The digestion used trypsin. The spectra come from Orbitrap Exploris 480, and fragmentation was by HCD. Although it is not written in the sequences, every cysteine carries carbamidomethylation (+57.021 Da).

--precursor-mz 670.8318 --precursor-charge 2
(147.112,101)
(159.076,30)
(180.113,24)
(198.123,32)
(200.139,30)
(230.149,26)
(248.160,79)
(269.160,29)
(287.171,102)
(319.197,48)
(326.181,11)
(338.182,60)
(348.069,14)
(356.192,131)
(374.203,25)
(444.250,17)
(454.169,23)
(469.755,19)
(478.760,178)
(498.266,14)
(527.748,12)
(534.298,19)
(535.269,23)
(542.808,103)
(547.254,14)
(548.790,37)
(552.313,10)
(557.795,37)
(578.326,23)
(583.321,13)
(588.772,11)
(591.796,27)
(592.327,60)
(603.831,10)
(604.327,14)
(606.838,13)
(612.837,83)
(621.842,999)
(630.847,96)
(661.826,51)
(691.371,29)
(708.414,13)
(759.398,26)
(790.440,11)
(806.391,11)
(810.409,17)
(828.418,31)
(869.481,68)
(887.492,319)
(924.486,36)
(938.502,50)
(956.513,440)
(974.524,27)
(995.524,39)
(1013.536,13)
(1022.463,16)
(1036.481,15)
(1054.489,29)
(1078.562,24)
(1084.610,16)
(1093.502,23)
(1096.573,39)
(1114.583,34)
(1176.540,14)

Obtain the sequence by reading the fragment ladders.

Precursor at m/z 670.8318 and 2+, hence neutral mass 1339.649 Da.

y ladder (C-terminus first), start = water + proton (19.018):
y1 147.112: +128.094 = K
y2 248.160: +101.048 = T
y3 319.197: +71.037 = A
y5 535.269: +216.072 = a gap that fits D + T, or E + S (order open)
y6 691.371: +156.102 = R
y7 790.440: +99.069 = V
y8 887.492: +97.052 = P
y9 1054.489: +166.997 = S(+79.97)
Mass difference, last y ion to MH+: 286.17 = a gap, not read here

b series, N-terminal end first, starting from the mass of a proton (1.007):
b2 159.076: +158.069 = a gap that fits A + S, or G + T (order open)
b3 287.171: +128.095 = K
b4 454.169: +166.998 = S(+79.97)
b(n) 806.391: +352.222 = a gap, not read here
b(n) 1022.463: +216.072 = a gap that fits D + T, or E + S (order open)
b(n) 1093.502: +71.039 = A
Delta mass, final b ion to full peptide (MH+ minus water): 229.14 = a gap that fits K + T (order open)

From these steps alone: (158.069 Da)KS[Phospho]PVR(216.072 Da)ATK.

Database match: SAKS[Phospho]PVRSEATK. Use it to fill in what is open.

158.069 = SA (calculated 158.069)
216.072 = SE (calculated 216.075)
Whole peptide: calculated 1339.650 Da, measured 1339.649.

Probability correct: 99%
Peak labels: 621.842 -> precursor-H3PO4 2+; 956.513 -> y9-H3PO4; 887.492 -> y8; 478.760 -> y9-H3PO4 2+; 356.192 -> b4-H3PO4; 542.808 -> y10-H3PO4 2+; 287.171 -> b3; 147.112 -> y1; 248.160 -> y2; 869.481 -> y8-H2O; 661.826 -> precursor-H2O 2+; 319.197 -> y3; 1096.573 -> b11-H3PO4; 995.524 -> b10-H3PO4; 548.790 -> b11-H3PO4 2+; 924.486 -> b9-H3PO4; 200.139 -> int AK; 159.076 -> b2; 691.371 -> y6; 1054.489 -> y9; 269.160 -> b3-H2O; 591.796 -> y10 2+; 230.149 -> y2-H2O; 1093.502 -> b10; 535.269 -> y5; 578.326 -> y11-H3PO4 2+; 454.169 -> b4; 444.250 -> y8 2+; 1022.463 -> b9; 1084.610 -> y10-H3PO4; 1036.481 -> y9-H2O; 498.266 -> b10-H3PO4 2+; 1176.540 -> b11-H2O; 547.254 -> b10 2+; 708.414 -> b7-H3PO4; 527.748 -> y9 2+; 806.391 -> b7; 790.440 -> y7; 588.772 -> b11-H2O 2+; 552.313 -> b6-H3PO4